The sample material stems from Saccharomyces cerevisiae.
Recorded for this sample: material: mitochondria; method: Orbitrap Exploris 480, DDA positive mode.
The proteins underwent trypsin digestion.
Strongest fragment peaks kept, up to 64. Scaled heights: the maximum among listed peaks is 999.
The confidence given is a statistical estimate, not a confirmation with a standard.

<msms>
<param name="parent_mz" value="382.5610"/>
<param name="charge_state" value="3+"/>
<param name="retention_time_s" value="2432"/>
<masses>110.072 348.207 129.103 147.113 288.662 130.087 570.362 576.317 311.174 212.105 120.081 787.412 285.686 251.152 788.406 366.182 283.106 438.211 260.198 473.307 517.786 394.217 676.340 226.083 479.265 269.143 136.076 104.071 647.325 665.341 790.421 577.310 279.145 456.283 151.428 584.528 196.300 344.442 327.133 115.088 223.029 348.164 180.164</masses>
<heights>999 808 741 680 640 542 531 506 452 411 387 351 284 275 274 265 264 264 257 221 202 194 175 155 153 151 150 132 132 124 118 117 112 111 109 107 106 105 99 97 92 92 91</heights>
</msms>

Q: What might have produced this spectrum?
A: PLHLDPNVLK
Confidence: 0.99

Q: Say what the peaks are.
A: 110.072 -> Imm-H | 129.103 -> y1-H2O | 130.087 -> y1-NH3 | 147.113 -> y1 | 212.105 -> PN internal | 251.152 -> LH internal | 260.198 -> y2 | 285.686 -> y5++ | 288.662 -> b5++ | 311.174 -> PNV internal | 327.133 -> DPN internal | 348.207 -> b3 | 366.182 -> HLD internal | 456.283 -> y4-NH3 | 473.307 -> y4 | 479.265 -> LHLD internal | 570.362 -> y5 | 576.317 -> b5 | 787.412 -> b7

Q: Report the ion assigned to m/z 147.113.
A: m/z 147.113, ion y1, the last residue (K), charge 1+.